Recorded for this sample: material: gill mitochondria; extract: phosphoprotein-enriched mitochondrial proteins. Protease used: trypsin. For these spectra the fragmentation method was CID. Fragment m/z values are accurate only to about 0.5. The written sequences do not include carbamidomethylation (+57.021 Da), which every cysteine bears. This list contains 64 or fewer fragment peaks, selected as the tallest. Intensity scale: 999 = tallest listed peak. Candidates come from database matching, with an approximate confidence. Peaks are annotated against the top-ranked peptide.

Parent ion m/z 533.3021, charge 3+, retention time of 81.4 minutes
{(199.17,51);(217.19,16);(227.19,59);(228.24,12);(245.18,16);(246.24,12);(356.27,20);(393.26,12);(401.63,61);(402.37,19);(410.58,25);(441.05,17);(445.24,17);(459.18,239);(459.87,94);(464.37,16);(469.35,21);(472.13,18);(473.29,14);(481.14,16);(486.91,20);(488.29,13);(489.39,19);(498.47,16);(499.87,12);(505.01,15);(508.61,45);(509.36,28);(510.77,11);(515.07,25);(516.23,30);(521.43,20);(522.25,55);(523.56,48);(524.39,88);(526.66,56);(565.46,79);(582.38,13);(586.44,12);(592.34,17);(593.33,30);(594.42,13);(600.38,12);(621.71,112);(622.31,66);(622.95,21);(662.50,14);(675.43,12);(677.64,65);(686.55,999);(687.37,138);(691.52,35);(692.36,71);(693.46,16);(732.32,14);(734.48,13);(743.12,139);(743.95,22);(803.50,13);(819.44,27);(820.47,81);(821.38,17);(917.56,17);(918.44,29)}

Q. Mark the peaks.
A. y_11^2 at 686.55; y_12^2 at 743.12; y_10^2 at 621.71; y_9^2 at 565.46; b_2 at 227.19; a_2 at 199.17; y_4 at 516.23; b_4 at 469.35

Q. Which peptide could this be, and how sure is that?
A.
  ILELLNEKENNIR	99%

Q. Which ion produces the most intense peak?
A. The ion at m/z 686.55 is y_11^2, corresponding to the last 11 residues (ELLNEKENNIR), charge 2+.

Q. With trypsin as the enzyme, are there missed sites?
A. missed=1; after K8.

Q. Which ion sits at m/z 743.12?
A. m/z 743.12 = y_12^2; the last 12 residues (LELLNEKENNIR), charge 2+.